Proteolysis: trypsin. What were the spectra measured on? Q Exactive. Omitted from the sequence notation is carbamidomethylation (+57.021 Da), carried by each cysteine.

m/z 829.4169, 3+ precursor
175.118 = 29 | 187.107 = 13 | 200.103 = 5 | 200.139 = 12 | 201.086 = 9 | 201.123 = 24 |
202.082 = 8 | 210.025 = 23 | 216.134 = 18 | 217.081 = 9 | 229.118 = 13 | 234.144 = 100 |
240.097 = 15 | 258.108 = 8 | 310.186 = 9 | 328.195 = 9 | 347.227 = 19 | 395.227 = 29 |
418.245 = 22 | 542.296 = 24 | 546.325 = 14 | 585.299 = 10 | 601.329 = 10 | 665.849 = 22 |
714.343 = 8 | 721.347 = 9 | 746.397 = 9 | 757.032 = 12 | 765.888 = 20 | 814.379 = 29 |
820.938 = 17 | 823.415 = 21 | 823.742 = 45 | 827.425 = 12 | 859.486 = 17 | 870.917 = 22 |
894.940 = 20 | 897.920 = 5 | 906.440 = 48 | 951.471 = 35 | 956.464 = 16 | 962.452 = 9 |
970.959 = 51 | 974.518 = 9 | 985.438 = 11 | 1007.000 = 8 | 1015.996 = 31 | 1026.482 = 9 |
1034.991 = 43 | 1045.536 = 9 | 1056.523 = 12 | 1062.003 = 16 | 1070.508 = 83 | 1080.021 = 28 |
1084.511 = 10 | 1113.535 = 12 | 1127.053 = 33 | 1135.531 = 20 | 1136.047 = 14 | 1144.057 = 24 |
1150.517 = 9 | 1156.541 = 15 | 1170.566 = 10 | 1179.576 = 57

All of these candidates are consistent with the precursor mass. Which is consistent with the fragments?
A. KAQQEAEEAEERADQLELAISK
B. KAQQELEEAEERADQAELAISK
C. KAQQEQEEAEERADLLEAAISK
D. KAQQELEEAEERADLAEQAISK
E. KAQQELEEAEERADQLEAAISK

KAQQELEEAEERADLAEQAISK, candidate D. b and y ions with a match: 14 for A, 26 for B, 14 for C, 31 for D and 26 for E.

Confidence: secure
Assigned peaks: int AQ at 200.103, b2 at 200.139, int EA at 201.086, y4-NH3++ at 201.123, y2-H2O at 216.134, int DL at 229.118, y2 at 234.144, int QE-H2O at 240.097, int QE at 258.108, b3-H2O at 310.186, b3 at 328.195, y3 at 347.227, y5 at 546.325, b5 at 585.299, y11++ at 601.329, y12++ at 665.849, b12++ at 721.347, y7 at 746.397, y14++ at 765.888, b14++ at 814.379, precursor-H2O+++ at 823.415, precursor-NH3+++ at 823.742, b7 at 827.425, y8 at 859.486, b15++ at 870.917, y16++ at 894.940, b16-NH3++ at 897.920, b16++ at 906.440, y17++ at 951.471, b8 at 956.464, b17-NH3++ at 962.452, b17++ at 970.959, y9 at 974.518, y18-H2O++ at 1007.000, y18++ at 1015.996, b18-NH3++ at 1026.482, b18++ at 1034.991, y10 at 1045.536, b19-NH3++ at 1062.003, b19++ at 1070.508, y19++ at 1080.021, b20++ at 1127.053, y20-NH3++ at 1135.531, y20++ at 1144.057, b10 at 1156.541, b21++ at 1170.566, y21++ at 1179.576